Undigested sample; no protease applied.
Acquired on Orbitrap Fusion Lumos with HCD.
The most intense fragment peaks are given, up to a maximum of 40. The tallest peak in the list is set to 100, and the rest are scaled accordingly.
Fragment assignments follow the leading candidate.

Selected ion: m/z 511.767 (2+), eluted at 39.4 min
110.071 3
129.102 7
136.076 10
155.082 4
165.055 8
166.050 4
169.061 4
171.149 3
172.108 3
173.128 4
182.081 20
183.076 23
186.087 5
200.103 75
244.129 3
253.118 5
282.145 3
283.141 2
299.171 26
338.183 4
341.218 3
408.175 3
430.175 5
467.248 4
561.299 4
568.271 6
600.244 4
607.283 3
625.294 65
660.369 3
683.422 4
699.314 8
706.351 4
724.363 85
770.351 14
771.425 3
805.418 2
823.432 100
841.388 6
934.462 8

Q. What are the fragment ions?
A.
y7	823.432
y6	724.363
b2	200.103
y5	625.294
b3	299.171
b2-NH3	183.076
y1	182.081
Y immonium	136.076
y8-NH3	934.462
y4	568.271
y2	338.183
y8-H2O++	467.248
y6-H2O	706.351
y5-H2O	607.283
a2	172.108
b3-NH3	282.145
y7-H2O	805.418

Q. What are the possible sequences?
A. {"AQVVGTERY": 0.99}